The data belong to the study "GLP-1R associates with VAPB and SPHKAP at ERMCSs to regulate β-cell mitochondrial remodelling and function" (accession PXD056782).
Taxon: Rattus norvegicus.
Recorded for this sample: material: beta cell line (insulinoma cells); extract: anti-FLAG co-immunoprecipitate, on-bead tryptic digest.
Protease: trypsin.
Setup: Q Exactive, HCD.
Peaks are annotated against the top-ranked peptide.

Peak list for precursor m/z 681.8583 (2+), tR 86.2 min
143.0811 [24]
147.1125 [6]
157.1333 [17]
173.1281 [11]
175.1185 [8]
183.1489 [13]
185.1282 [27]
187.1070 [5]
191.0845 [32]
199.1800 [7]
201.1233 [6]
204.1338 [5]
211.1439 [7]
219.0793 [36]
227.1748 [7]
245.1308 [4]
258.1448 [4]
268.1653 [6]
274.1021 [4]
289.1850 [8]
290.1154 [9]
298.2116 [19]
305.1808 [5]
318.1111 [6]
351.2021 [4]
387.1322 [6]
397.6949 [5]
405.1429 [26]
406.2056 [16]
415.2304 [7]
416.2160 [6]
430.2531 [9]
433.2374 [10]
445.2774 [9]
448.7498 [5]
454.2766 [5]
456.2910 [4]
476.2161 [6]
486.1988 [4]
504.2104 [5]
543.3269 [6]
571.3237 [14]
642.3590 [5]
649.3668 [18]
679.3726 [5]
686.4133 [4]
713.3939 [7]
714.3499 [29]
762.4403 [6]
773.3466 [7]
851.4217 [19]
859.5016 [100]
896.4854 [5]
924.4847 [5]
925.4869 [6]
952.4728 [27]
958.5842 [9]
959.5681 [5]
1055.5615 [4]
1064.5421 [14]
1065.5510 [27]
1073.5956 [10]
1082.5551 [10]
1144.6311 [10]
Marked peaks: 143.0811 AA internal, 147.1125 y1, 183.1489 PL-CO internal, 191.0845 a2, 201.1233 y2-NH3, 211.1439 PL internal, 219.0793 b2, 268.1653 PLG internal, 289.1850 y3, 290.1154 b3, 318.1111 MAD internal, 387.1322 b4-H2O, 405.1429 b4, 415.2304 PLGF internal, 430.2531 y9^2+, 445.2774 y5, 476.2161 a5, 486.1988 b5-H2O, 504.2104 b5, 571.3237 PLGFGV internal, 649.3668 y7, 714.3499 b7, 762.4403 y8, 859.5016 y9, 958.5842 y10, 1073.5956 y11, 1144.6311 y12
Match: SMADVPLGFGVAAK (very high, 99%)
PTMs: none | Elemental formula: C61H99N15O18S | Theoretical neutral mass: 1361.7013 Da | Explained intensity: 56% | Bond coverage: 9 of 13 | Protein's organism: Rattus norvegicus | Observed mass: 1361.702 Da | Residues the ladder does not order: S1-M2, G8-F9, G10-V11